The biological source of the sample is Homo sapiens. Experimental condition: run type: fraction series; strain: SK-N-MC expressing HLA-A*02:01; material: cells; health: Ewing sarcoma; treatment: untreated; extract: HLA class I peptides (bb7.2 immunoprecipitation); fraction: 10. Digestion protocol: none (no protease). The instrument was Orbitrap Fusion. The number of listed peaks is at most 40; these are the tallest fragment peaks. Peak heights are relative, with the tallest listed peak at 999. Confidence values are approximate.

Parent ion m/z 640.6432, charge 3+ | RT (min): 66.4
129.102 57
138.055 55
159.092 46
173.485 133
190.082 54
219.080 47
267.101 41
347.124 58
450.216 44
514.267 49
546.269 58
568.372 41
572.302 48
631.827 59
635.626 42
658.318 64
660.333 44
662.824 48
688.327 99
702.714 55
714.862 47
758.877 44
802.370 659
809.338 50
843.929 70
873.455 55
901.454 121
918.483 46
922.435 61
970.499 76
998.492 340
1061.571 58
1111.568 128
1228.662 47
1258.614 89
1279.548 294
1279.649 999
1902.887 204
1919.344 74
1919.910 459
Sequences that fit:
1. (ac)-STARTENPVIM(ox)GLSSQNG [0.99]
Mods: acetylation on the N-terminus and oxidation on M11; Precursor error: +1.2 ppm; Matched intensity: 45%; Protein match: Probable ATP-dependent RNA helicase DDX6 (DDX6, P26196); Organism: Homo sapiens; Observed mass: 1918.908 Da; Residues whose order the peaks leave open: S1-E6, S14-Q16, N17-G18
Assigned peaks: y_2 +NG at 190.082 | y_8 at 809.338 | y_9 +I at 922.435 | b_6 at 688.327 | b_7 +N at 802.370 | b_8++ +P at 450.216 | b_9 +V at 998.492 | b_10 +I at 1111.568 | b_11 +M(ox) at 1258.614 | b_12++ +G at 658.318 | b_13++ +L at 714.862 | a_6 at 660.333 | a_9 at 970.499 | p at 1919.910 | int. PVIM(ox)G at 514.267